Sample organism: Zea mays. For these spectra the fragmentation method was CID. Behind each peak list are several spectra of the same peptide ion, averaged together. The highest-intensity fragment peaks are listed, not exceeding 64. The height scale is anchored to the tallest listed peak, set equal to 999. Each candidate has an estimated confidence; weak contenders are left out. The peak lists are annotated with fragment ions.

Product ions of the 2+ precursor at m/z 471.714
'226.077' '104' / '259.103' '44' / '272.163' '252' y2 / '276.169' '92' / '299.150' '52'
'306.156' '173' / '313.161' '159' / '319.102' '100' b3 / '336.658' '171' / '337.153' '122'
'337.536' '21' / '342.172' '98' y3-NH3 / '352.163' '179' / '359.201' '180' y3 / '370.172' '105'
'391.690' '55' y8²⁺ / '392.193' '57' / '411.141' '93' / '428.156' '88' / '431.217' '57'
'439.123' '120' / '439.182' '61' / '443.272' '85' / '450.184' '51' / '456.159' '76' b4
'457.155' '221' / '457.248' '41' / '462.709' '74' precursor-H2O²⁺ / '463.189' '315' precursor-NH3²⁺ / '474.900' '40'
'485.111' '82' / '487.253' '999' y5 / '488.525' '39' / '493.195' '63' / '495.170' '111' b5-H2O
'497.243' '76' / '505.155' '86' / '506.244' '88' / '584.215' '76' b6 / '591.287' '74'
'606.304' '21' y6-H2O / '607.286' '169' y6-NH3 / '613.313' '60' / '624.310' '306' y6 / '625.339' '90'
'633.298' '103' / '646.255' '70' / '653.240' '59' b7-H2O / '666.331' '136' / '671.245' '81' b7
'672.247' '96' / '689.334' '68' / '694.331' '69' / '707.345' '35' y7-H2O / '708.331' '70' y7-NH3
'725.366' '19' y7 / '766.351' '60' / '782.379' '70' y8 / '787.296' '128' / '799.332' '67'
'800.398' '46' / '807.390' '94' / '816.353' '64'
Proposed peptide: C(cam)GTHGASPR
Probability: 99%
Modifications: carbamidomethylation on C1
Bond coverage: 6 of 8
Order taken from the database: G5-A6, P8-R9